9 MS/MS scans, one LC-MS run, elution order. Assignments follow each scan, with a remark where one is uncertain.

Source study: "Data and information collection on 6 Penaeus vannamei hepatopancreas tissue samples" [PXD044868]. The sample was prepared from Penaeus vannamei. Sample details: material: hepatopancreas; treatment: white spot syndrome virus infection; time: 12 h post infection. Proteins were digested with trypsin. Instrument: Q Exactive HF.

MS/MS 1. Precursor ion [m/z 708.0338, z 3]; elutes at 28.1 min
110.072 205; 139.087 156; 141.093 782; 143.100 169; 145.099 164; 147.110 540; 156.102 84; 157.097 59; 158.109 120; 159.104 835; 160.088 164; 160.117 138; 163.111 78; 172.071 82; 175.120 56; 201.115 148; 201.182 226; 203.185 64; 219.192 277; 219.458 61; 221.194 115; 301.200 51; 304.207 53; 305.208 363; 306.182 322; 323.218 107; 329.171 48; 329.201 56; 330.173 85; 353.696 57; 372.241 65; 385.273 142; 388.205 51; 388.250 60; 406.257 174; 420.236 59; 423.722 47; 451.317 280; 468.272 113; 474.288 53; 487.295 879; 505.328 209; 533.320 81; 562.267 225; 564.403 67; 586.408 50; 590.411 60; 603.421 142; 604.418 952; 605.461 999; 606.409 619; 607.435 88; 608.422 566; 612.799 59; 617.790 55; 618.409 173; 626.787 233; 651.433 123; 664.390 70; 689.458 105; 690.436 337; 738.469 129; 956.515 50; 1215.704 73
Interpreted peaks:
y1+ 451.317
b9++ 626.787
b8++ 562.267
imm(H) 110.072
y4+ 738.469
y3+ 651.433
b1+ 468.272
y2+ 564.403
b3++ 353.696
b9-H2O++ 617.790
b4-H2O++ 388.205
b5-H2O++ 423.722
Sequence: [iTRAQ8plex]-YHTSASGDEMSSLK[iTRAQ8plex] selected as M+1 (90%)
Monoisotopic mass: 2120.0669 Da
Matched intensity: 12%
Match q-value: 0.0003

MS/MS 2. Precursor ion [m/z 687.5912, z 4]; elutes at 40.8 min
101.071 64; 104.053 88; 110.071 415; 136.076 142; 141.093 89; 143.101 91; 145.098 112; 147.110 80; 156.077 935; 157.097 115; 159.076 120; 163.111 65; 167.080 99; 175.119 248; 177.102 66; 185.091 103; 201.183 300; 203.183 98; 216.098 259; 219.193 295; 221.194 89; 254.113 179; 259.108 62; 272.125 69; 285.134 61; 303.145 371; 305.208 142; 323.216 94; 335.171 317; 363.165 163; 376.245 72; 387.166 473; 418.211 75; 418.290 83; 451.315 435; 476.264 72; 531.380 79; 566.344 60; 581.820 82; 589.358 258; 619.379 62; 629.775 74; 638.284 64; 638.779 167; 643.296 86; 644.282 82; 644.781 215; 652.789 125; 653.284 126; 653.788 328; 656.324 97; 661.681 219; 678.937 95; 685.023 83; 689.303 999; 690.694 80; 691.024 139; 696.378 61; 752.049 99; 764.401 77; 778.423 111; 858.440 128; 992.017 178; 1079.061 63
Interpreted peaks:
y1+ 451.315
imm(H) 110.071
a4+ 335.171
b3+ 216.098
y15+++ 661.681
int(PSS-H2O) 254.113
y15++ 992.017
b4+ 363.165
y16+++ 13C 691.024
y12++ 858.440
b2+ 159.076
y4+ 778.423
y18+++ 752.049
imm(M) 104.053
y7++ 581.820
y16+++ 690.694
y10++ 764.401
int(PSS) 272.125
y2+ 566.344
Sequence: TGGFMPSSPGLGMHVEIRDPDDK[iTRAQ8plex] (99%)
Monoisotopic mass: 2746.3361 Da
Matched intensity: 30%
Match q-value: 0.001
Species: Penaeus vannamei

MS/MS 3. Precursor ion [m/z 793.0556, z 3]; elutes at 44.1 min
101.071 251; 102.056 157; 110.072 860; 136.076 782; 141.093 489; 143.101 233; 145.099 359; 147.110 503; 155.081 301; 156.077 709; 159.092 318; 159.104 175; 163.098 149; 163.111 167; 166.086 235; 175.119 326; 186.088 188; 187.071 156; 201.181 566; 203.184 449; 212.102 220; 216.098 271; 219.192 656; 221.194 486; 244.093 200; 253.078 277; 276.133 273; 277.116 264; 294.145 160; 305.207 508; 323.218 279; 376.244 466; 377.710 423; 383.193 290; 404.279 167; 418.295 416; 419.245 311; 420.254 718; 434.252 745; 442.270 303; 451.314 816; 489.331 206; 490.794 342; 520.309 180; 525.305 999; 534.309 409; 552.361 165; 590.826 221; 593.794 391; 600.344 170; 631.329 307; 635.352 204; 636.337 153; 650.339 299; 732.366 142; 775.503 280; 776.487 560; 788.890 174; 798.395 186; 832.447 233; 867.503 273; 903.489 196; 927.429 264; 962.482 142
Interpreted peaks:
b2-H2O+ 525.305
imm(H) 110.072
b6++ 434.252
b5++ 377.710
b8++ 534.309
b7++ 490.794
b1+ 442.270
y2-H2O+ 276.133
b6+ 867.503
y2-NH3+ 277.116
imm(Q) 101.071
y1+ 166.086
b9-H2O++ 590.826
int(GPG) 212.102
b10++ 635.352
b3+ 600.344
y2+ 294.145
Sequence: [iTRAQ8plex]-HTGPGILSMANSGPNSNGSQF (90%)
Monoisotopic mass: 2376.1435 Da
Matched intensity: 29%
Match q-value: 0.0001
Species: Penaeus vannamei

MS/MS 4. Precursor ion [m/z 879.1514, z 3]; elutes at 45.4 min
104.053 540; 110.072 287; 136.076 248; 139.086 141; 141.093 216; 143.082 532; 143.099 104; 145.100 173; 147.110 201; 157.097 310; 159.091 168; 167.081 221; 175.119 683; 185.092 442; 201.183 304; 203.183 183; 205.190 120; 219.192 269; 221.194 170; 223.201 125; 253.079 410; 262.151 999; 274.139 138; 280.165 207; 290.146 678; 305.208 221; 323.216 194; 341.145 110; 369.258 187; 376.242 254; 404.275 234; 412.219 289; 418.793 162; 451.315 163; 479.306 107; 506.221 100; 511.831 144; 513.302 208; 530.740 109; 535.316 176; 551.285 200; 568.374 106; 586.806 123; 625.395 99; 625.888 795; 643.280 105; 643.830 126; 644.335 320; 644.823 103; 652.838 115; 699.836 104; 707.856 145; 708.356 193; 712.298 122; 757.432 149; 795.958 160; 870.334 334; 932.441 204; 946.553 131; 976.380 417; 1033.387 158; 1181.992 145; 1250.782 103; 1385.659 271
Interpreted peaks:
y2+ 262.151
b5++ 625.888
y1+ 175.119
y13+ 1385.659
y9+ 932.441
b1++ 369.258
imm(W) 159.091
b2++ 418.793
b8++ 795.958
b3++ 511.831
int(PNE) 341.145
b4++ 568.374
b5+ 1250.782
Sequence: [iTRAQ8plex]-K[iTRAQ8plex]VWLDPNEIGEIGQAN[Deamidated]SR (90%) / [iTRAQ8plex]-K[iTRAQ8plex]VWLDPNEIGEIGQ[Deamidated]ANSR (5%)
Monoisotopic mass: 2634.4227 Da
Matched intensity: 27%
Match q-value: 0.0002
Species: Penaeus vannamei

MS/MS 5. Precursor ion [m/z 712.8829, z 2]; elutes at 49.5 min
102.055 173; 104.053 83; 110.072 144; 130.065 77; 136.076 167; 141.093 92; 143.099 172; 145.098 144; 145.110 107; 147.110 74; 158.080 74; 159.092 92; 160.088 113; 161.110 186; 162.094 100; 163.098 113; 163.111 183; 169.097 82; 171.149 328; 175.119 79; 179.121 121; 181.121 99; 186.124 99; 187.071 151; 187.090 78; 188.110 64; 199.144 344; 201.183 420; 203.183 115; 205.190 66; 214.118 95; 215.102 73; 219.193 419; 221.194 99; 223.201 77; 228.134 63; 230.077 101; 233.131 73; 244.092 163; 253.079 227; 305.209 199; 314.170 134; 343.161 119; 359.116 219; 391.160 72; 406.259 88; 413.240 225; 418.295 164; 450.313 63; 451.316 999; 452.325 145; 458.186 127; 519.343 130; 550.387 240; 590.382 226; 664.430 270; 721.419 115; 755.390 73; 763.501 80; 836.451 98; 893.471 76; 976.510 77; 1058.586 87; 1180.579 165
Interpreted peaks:
b3+ 590.382
y4-H2O+ 413.240
imm(E) 102.055
b9+ 1180.579
b2+ 519.343
b4+ 721.419
b5+ 836.451
b1+ 406.259
imm(M) 104.053
b7-H2O+ 976.510
b6+ 893.471
Sequence: [iTRAQ8plex]-TIAMDGTEGLI (85%) / none of these (15%)
Monoisotopic mass: 1423.7535 Da
Matched intensity: 15%
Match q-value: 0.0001

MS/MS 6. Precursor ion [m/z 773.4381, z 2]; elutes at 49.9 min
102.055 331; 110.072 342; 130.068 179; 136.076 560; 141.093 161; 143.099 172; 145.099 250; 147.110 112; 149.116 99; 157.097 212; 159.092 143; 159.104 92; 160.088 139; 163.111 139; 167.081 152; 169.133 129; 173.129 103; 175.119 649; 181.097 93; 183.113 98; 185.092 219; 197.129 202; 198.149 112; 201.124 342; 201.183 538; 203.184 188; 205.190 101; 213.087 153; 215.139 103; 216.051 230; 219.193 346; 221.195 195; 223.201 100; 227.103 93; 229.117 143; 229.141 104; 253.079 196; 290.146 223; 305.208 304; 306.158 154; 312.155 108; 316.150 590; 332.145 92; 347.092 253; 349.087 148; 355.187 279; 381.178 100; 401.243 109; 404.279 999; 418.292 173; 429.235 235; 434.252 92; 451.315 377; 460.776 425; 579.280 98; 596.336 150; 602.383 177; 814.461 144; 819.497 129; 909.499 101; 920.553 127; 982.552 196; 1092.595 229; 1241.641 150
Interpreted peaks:
b1+ 404.279
y1-H2O+ 102.055
y4-H2O+ 429.235
b7-H2O+ 982.552
b3+ 602.383
b5+ 814.461
y2-H2O+ 215.139
Sequence: [iTRAQ8plex]-VPTPDVSVVDLT (30%) / none of these (70%)

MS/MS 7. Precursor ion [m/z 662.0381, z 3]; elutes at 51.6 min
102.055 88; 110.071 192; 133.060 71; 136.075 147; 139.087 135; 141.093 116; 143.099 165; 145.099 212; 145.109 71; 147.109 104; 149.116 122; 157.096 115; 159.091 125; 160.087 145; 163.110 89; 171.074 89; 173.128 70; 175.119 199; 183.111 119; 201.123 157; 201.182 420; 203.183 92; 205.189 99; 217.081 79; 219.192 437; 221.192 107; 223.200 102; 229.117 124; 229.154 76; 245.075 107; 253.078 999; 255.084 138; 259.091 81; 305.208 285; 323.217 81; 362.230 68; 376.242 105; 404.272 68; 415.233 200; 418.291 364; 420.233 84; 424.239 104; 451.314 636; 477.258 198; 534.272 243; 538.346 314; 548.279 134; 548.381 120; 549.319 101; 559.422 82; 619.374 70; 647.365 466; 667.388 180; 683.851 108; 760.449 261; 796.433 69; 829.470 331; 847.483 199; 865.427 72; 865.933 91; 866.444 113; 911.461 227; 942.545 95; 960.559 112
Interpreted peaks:
y1+ 451.314
b4+ 647.365
b6-H2O+ 829.470
y2+ 538.346
b5+ 760.449
b3+ 534.272
y5+ 911.461
b6+ 847.483
b2+ 477.258
y3+ 667.388
b7+ 960.559
b7-H2O+ 942.545
imm(E) 102.055
y4+ 796.433
b1+ 362.230
Sequence: [iTRAQ8plex]-GN[Deamidated]GIISLLDEESK[iTRAQ8plex] (99%)
Monoisotopic mass: 1983.0986 Da
Matched intensity: 32%
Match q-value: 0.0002
Species: Penaeus vannamei

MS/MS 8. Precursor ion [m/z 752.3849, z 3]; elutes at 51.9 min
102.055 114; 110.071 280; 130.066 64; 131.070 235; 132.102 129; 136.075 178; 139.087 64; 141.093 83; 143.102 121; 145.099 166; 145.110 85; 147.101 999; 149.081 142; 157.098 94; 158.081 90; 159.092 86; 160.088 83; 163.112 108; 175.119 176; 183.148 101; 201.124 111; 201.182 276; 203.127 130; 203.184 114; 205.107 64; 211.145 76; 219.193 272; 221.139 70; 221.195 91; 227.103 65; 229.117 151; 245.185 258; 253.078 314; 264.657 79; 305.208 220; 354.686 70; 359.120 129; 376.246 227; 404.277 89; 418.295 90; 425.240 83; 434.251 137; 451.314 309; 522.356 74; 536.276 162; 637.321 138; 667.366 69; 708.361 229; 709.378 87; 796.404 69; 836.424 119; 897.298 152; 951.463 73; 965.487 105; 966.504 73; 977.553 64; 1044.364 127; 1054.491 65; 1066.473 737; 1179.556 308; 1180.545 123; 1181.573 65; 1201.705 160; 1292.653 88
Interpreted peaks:
b7+ 1066.473
b8+ 1179.556
y2+ 245.185
b4+ 708.361
b1+ 376.246
b2+ 536.276
b3+ 637.321
int(QDD) 359.120
y1+ 132.102
b5+ 836.424
b9+ 1292.653
b6+ 951.463
Sequence: [iTRAQ8plex]-AC[Carbamidomethyl]TAQDDIIGDGTTSTVLL (99%)
Monoisotopic mass: 2254.1305 Da
Matched intensity: 26%
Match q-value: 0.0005
Species: Penaeus vannamei

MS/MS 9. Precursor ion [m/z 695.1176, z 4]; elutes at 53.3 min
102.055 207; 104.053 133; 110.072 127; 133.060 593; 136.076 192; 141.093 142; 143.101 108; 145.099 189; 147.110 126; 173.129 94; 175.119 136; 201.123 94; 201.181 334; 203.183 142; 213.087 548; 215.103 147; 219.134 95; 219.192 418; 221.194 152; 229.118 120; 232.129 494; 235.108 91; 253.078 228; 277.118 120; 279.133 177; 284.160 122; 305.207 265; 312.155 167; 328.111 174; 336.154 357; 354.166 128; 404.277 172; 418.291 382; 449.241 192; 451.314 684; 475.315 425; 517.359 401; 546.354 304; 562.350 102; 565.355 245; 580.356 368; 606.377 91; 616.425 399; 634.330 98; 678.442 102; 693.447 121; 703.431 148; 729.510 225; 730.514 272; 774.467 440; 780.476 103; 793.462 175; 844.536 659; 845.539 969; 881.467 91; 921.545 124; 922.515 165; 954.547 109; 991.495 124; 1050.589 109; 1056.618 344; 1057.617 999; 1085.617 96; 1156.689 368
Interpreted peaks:
y1+ 451.314
b1+ 418.291
y2+ 580.356
imm(E) 102.055
imm(M) 104.053
y3+ 693.447
y6+ 954.547
y4+ 780.476
y2-H2O+ 562.350
Sequence: [iTRAQ8plex]-IALDFENEM[Oxidation]NIAAASSSLEK[iTRAQ8plex] (80%) / none of these (20%)